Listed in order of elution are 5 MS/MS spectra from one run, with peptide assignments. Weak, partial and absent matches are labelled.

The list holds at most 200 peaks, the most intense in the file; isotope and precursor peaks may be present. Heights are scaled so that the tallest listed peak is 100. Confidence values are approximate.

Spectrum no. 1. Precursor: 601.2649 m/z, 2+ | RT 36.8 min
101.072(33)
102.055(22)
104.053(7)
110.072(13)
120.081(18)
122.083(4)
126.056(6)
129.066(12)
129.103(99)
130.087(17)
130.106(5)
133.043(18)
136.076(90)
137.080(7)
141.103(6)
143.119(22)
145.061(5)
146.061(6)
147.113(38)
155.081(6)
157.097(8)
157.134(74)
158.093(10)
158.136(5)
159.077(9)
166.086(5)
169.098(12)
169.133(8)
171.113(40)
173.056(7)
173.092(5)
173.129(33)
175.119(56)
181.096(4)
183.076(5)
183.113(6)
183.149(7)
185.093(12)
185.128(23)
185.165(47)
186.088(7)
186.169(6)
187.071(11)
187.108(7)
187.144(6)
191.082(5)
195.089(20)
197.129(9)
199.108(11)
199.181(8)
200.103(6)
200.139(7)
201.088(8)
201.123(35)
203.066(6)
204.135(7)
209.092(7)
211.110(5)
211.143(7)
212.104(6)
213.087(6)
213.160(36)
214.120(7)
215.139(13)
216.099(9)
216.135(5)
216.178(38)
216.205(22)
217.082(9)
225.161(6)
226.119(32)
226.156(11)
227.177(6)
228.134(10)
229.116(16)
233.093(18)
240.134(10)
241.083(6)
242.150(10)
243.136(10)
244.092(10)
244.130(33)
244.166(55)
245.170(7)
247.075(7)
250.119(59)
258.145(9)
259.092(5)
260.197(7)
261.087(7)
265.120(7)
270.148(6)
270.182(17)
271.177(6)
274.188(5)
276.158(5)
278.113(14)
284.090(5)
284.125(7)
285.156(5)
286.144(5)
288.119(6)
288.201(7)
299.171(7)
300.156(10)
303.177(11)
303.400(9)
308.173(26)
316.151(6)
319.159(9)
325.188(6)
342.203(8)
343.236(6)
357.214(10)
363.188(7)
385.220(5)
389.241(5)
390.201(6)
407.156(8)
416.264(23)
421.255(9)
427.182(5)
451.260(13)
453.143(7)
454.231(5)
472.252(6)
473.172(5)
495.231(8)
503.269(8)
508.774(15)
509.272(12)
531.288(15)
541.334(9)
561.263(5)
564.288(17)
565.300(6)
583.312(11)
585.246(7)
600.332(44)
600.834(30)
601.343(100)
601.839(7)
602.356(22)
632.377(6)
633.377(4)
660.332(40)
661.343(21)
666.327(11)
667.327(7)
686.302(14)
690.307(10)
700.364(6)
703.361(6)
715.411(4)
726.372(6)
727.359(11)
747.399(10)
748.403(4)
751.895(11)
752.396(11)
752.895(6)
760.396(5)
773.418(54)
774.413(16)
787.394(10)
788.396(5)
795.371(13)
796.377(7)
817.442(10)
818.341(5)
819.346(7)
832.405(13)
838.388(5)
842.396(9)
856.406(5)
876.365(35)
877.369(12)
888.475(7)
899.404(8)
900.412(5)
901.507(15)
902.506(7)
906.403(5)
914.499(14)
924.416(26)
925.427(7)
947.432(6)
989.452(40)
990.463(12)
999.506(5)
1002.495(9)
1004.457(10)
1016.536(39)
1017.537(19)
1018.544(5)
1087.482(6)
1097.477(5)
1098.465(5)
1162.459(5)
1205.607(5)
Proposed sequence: NYEEYC(cam)VPK - very likely, 85% / none of these - long shot, 15%
Interpreted peaks: y1 (147.113), y2 (244.166), y3 (343.236), y4 (503.269), y5 (666.327), y6 (795.371), y7 (924.416), y8 (1087.482), b2 (278.113), b3 (407.156), y1-H2O (129.103), y1-NH3 (130.087), y2-H2O (226.156), y7-H2O (906.403), b2-NH3 (261.087), a2 (250.119), imm. E (102.055), imm. C(cam) (133.043), imm. Y (136.076), y1-H2O+i (130.106), imm. Y+i (137.080), y2+i (245.170), y5+i (667.327), y6+i (796.377), y7+i (925.427)

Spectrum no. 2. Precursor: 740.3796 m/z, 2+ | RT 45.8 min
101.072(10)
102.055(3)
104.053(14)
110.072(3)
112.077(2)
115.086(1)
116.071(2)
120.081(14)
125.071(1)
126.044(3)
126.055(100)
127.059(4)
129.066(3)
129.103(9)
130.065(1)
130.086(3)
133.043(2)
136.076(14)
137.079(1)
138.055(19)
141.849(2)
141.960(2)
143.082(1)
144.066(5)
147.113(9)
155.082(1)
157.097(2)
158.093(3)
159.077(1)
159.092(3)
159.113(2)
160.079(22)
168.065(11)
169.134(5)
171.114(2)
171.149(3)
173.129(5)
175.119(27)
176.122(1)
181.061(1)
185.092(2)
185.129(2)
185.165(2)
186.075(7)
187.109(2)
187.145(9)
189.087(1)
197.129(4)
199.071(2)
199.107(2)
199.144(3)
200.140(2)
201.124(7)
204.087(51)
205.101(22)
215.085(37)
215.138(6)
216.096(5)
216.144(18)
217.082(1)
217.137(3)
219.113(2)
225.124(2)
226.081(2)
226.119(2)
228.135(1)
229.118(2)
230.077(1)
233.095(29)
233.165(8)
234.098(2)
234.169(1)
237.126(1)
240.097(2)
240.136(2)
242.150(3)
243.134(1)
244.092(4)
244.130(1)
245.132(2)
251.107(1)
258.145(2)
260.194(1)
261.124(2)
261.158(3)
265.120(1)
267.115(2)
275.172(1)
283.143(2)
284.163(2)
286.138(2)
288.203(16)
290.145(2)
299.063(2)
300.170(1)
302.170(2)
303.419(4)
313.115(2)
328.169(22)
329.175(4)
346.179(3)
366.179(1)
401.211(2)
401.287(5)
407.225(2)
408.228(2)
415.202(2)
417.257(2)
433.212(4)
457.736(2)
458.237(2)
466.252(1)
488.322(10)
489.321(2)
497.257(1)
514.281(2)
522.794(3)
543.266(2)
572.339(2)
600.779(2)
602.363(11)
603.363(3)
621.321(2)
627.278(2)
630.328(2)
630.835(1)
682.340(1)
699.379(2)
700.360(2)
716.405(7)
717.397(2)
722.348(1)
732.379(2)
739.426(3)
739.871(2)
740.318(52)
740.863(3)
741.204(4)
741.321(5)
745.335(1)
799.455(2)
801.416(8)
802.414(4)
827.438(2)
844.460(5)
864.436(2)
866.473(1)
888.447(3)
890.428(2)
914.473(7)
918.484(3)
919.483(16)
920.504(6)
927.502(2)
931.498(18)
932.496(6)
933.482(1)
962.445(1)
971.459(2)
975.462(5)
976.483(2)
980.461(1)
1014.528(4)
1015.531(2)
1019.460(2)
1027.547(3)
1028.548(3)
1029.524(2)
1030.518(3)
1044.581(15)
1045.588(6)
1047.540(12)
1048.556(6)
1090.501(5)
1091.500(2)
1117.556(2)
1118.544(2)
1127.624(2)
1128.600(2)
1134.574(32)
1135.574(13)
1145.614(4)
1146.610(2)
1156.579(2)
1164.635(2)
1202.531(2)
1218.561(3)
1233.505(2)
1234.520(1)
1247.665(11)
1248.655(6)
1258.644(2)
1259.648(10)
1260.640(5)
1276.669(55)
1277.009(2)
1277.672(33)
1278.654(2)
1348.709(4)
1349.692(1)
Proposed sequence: MTLSQN(hexnac)NSILR - very likely, 90%
Interpreted peaks: y1 (175.119), y2 (288.203), y3 (401.287), y4 (488.322), y5 (602.363), y6 (919.483), y7 (1047.540), y8 (1134.574), y9 (1247.665), y10 (1348.709), b2 (233.095), b3 (346.179), b4 (433.212), y1-NH3 (158.093), y7-H2O (1029.524), y7-NH3 (1030.518), y8-NH3 (1117.556), b2-H2O (215.085), b3-H2O (328.169), b4-H2O (415.202), b5-H2O (543.266), a2 (205.101), internal TLS-H2O (284.163), internal TLS (302.170), imm. Q (101.072), imm. M (104.053), y1+i (176.122), b2+i (234.098), b3-H2O+i (329.175), y5+i (603.363), y8+i (1135.574)

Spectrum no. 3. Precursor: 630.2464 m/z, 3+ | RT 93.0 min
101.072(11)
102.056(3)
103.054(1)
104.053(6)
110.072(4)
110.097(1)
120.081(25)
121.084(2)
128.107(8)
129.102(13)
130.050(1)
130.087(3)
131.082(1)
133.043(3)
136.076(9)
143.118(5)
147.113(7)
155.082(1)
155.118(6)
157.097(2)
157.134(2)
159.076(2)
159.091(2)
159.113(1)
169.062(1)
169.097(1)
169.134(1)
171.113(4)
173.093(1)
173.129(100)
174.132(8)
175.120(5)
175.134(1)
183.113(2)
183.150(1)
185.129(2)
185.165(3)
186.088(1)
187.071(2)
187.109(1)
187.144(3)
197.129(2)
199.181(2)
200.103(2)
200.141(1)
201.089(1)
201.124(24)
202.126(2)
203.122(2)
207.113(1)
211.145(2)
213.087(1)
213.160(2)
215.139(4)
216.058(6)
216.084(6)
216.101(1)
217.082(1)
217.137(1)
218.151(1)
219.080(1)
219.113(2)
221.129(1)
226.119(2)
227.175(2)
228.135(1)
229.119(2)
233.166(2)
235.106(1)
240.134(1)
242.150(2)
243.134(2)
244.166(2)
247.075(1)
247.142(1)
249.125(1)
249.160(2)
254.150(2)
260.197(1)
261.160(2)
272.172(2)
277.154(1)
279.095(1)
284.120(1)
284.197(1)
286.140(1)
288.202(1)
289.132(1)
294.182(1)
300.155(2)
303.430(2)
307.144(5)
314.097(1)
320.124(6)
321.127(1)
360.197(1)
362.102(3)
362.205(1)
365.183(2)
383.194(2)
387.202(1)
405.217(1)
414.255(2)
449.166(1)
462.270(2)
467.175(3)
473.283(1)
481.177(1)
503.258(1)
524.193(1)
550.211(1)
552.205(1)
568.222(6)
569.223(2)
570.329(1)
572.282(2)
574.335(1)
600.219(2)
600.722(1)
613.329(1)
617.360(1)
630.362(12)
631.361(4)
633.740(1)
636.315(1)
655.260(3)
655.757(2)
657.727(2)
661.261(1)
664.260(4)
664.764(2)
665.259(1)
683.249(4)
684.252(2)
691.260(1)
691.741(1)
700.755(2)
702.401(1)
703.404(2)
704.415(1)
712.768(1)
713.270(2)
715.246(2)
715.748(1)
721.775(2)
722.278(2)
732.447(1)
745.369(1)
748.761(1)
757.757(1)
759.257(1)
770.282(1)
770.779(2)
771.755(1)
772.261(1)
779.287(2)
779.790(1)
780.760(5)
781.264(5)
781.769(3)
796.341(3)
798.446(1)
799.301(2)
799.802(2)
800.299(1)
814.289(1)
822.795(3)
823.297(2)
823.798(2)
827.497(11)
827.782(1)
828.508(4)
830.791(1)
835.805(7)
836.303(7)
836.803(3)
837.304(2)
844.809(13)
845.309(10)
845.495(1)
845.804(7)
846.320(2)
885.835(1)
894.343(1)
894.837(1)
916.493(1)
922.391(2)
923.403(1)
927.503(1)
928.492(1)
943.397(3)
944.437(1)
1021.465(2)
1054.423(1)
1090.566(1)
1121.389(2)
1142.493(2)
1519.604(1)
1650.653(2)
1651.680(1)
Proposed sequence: TVMDDFAQFLDTC(cam)C(cam)K with a calcium ion in place of two protons (+37.947 Da); the site is not settled - very likely, 90%
Interpreted peaks: y1 (147.113), y2 (307.144), y3 (467.175), y4 (568.222), y5 (683.249), y6 (796.341), y7 (943.397), y9 (1142.493), y11²⁺ (721.775), y12²⁺ (779.287), y13²⁺ (844.809), y14²⁺ (894.343), b2 (201.124), y1-H2O (129.102), y1-NH3 (130.087), y2-H2O (289.132), y3-H2O (449.166), y4-H2O (550.211), y11-H2O²⁺ (712.768), y12-H2O²⁺ (770.282), y12-NH3²⁺ (770.779), y13-H2O²⁺ (835.805), y14-NH3²⁺ (885.835), b2-H2O (183.113), a2 (173.129), internal AQ (200.103), internal DT (217.082), internal MD-CO (219.080), internal FA (219.113), internal LD (229.119), internal FL-CO (233.166), internal MD (247.075), internal FL (261.160), imm. Q (101.072), imm. M (104.053), imm. F (120.081), imm. C(cam) (133.043), imm. F+i (121.084), a2+i (174.132), a2+2i (175.134), b2+i (202.126), y4+i (569.223), y5+i (684.252), y11-H2O²⁺+i (713.270), y11²⁺+i (722.278), y12²⁺+i (779.790), y13-H2O²⁺+i (836.303), y13-H2O²⁺+2i (836.803), y13-H2O²⁺+3i (837.304), y13²⁺+i (845.309), y13²⁺+2i (845.804), y14²⁺+i (894.837)

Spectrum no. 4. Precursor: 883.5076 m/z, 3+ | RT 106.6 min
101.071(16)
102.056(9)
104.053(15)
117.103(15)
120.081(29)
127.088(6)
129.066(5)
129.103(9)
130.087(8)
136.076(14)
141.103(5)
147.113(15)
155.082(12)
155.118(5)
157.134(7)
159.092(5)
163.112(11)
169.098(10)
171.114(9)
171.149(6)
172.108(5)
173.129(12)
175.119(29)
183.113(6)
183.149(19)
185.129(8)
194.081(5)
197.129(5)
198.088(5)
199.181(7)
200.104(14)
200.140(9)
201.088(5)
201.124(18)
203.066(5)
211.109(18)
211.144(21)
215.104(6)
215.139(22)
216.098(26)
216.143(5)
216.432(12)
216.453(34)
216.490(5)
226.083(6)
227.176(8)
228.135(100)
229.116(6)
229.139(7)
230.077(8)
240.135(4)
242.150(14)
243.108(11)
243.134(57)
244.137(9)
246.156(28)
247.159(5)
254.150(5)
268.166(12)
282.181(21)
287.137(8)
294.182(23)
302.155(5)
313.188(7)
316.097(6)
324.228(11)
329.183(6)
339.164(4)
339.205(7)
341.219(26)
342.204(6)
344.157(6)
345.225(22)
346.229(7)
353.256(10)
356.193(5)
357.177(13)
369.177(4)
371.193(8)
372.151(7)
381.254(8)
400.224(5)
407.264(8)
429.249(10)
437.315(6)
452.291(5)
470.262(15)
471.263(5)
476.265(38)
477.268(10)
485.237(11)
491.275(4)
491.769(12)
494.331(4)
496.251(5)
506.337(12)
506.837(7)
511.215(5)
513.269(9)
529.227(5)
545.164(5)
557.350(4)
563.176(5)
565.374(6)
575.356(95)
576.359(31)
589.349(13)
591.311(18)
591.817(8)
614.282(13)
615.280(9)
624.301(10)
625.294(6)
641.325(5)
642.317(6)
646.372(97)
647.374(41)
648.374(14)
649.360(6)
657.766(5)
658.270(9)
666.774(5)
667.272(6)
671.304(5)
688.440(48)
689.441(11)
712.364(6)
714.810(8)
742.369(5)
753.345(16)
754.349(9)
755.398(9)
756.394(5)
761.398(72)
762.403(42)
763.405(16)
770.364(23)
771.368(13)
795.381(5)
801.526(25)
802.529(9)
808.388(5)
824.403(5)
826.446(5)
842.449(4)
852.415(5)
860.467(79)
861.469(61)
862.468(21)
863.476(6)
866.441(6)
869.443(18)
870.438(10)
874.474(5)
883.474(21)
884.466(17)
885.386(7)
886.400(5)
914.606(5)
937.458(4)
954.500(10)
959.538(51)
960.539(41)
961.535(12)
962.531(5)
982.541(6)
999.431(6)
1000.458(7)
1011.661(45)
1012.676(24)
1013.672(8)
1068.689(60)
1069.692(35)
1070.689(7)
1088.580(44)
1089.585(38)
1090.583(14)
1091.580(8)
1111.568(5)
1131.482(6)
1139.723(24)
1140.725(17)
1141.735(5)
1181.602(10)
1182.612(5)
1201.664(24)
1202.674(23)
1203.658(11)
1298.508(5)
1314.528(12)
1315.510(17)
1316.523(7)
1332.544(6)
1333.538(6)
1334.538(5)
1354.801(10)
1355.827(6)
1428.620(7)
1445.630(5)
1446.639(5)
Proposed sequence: VQIEN(deam)GLNLQALSQAGPLILPALFK - very likely, 90% / VQIENGLN(deam)LQALSQAGPLILPALFK - long shot, 5%
These differ only in where the modification sits.
Interpreted peaks for the first candidate: y1 (147.113), y2 (294.182), y3 (407.264), y5 (575.356), y6 (688.440), y7 (801.526), y8 (914.606), y9 (1011.661), y9²⁺ (506.337), y10 (1068.689), y11 (1139.723), y13 (1354.801), b2 (228.135), b3 (341.219), b4 (470.262), b6 (642.317), b7 (755.398), b8 (869.443), y1-H2O (129.103), y1-NH3 (130.087), b2-NH3 (211.109), b6-H2O (624.301), b8-NH3 (852.415), a2 (200.140), internal GPL (268.166), internal LPA (282.181), internal SQA (287.137), internal LQA (313.188), internal PLI (324.228), internal LSQ (329.183), internal AGPL (339.205), internal SQAG (344.157), internal NLQ (356.193), internal QIE (371.193), internal PALF (429.249), internal PLIL (437.315), imm. Q (101.071), imm. E (102.056), imm. F (120.081), b2+i (229.139), b4+i (471.263), y9²⁺+i (506.837), y5+i (576.359), y6+i (689.441), y7+i (802.529), y10+i (1069.692), y10+2i (1070.689), y11+i (1140.725), y11+2i (1141.735)

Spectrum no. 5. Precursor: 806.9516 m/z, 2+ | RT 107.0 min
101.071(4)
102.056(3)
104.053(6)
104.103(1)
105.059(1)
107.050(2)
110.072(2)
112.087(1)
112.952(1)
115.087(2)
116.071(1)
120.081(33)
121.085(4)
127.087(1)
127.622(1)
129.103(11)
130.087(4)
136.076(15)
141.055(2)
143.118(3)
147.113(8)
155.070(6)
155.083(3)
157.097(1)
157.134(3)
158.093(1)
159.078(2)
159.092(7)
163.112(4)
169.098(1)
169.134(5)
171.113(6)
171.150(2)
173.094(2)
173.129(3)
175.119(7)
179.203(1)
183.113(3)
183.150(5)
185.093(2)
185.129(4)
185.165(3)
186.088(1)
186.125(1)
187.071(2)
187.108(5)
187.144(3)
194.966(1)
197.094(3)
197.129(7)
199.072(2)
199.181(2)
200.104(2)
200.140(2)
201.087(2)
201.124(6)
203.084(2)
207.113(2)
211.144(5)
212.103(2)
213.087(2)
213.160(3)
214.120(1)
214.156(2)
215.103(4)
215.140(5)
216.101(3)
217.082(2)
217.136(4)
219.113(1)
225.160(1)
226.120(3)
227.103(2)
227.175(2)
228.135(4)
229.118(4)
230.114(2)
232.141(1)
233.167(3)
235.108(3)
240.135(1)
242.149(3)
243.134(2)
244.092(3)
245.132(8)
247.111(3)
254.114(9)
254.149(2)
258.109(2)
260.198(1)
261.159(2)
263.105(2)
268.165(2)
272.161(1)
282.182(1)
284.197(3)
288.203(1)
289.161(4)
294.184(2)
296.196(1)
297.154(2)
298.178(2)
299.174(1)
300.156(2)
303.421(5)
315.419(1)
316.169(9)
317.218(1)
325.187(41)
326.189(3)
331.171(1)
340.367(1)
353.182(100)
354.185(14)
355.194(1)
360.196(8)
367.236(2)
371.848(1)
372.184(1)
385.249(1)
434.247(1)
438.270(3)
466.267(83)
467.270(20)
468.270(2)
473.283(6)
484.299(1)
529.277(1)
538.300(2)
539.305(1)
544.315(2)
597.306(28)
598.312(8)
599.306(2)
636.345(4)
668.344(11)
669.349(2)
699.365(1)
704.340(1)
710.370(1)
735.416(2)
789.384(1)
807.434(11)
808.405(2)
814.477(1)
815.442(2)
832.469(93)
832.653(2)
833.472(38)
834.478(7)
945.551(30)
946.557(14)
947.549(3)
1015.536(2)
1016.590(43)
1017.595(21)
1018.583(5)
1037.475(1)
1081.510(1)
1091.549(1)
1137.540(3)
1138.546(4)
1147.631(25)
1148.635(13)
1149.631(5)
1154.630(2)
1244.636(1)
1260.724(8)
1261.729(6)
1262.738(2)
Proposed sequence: VN(-nh3)GVLMALPVYLAGGR - likely, 70% / none of these - long shot, 30%
Interpreted peaks: y1 (175.119), y2 (232.141), y3 (289.161), y4 (360.196), y5 (473.283), y6 (636.345), y7 (735.416), y8 (832.469), y9 (945.551), y10 (1016.590), y11 (1147.631), y12 (1260.724), b2 (197.094), b3 (254.114), b4 (353.182), b5 (466.267), b6 (597.306), b7 (668.344), y1-NH3 (158.093), y8-NH3 (815.442), a2 (169.098), a3 (226.120), a4 (325.187), a5 (438.270), internal GV-CO (129.103), internal GV (157.097), internal AL-CO (157.134), internal PV-CO (169.134), internal LP-CO (183.150), internal AL (185.129), internal VL-CO (185.165), internal AGG (186.088), internal PV (197.129), internal MA (203.084), internal LP (211.144), internal VL (213.160), internal LM-CO (217.136), internal LAG (242.149), internal LM (245.132), internal ALP (282.182), internal LAGG (299.174), internal LMA (316.169), internal PVYLA (544.315), imm. M (104.053), imm. R-NH3 (112.087), imm. Y (136.076), a4+i (326.189), b4+i (354.185), b5+i (467.270), b5+2i (468.270), b6+i (598.312), b7+i (669.349), y8+i (833.472), y8+2i (834.478), y9+i (946.557), y10+i (1017.595), y11+i (1148.635), y11+2i (1149.631), y12+i (1261.729), y12+2i (1262.738)

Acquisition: Species in the dataset: Homo sapiens and Mus musculus. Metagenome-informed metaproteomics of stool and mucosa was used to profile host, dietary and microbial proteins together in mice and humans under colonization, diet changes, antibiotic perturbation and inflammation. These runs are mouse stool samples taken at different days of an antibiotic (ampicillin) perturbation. The protease used was trypsin. Ion dissociation was performed by HCD.